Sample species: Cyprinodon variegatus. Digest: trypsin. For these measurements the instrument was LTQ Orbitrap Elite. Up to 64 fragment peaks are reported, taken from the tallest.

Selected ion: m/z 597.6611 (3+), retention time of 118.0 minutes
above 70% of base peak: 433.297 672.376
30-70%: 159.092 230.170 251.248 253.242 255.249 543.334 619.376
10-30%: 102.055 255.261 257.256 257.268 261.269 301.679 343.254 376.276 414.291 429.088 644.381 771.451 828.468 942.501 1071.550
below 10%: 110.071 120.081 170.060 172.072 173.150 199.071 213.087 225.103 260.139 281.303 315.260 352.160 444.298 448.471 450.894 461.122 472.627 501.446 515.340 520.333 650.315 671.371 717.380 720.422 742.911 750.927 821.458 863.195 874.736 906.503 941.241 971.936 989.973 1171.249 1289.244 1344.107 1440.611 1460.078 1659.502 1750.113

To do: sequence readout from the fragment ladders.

Charge 3+ and m/z 597.6611 put the neutral mass of the precursor at 1789.961 Da.

y fragments, read from the C-terminus, starting with one water and one proton (19.018):
y1 376.276: +357.258 = K(+229.16)
y2 433.297: +57.021 = G
y3 619.376: +186.079 = W
y4 720.422: +101.046 = T
Intact peptide (MH+) less the final y ion: 1070.55 = a gap (residues unknown)

b series, read from the N-terminus, beginning at a proton (1.007):
b1 343.254: +342.247 = L/I with the terminal +229.16
b2 414.291: +71.037 = A
b3 543.334: +129.043 = E
b4 672.376: +129.042 = E
b5 771.451: +99.075 = V
b6 828.468: +57.017 = G
b7 942.501: +114.033 = N
b8 1071.550: +129.049 = E

The matching peptide is [TMT6plex]-LAEEVGNETWGK[TMT6plex]; 1789.962 Da is its calculated mass. The ladders do not distinguish L from I.

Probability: 0.99
What each peak is:
mz,ion
102.055,imm. E
159.092,imm. W
172.072,internal GN
230.170,intact tag
301.679,y3-NH3++
315.260,a1
343.254,b1
376.276,y1
414.291,b2
433.297,y2
515.340,a3
543.334,b3
619.376,y3
644.381,a4
672.376,b4
720.422,y4
771.451,b5
828.468,b6
942.501,b7
1071.550,b8